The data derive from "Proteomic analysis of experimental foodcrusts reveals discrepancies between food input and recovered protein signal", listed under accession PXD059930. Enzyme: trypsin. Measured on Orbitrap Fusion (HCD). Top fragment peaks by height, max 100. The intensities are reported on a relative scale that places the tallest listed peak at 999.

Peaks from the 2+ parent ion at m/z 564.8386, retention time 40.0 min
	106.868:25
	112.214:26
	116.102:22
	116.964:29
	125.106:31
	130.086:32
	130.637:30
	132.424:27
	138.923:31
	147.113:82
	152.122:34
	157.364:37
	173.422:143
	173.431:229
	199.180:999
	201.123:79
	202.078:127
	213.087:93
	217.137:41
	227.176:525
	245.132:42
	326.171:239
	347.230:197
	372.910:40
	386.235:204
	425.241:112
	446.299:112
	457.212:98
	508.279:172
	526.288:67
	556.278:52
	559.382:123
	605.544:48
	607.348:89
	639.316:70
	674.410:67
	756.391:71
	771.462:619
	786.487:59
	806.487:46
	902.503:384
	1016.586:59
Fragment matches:
m/z 130.09: y1-NH3
m/z 147.11: y1
m/z 199.18: a2
m/z 201.12: internal VT
m/z 213.09: internal PD
m/z 217.14: internal IM-CO
m/z 227.18: b2
m/z 245.13: internal IM
m/z 326.17: internal PDI
m/z 347.23: y3
m/z 386.24: y7^2+
m/z 425.24: internal PDIV
m/z 446.30: y4
m/z 457.21: internal IMPD
m/z 526.29: internal PDIVT
m/z 559.38: y5
m/z 674.41: y6
m/z 771.46: y7
m/z 902.50: y8
Interpretation: IIMPDIVTVK (confidence 0.99)
PTMs: none
Calculated monoisotopic mass: 1127.6624 Da
Precursor error: +0.2 ppm
Matched intensity: 73%
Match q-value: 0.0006
Precursor neutral mass: 1127.663 Da
Order taken from the database: T8-V9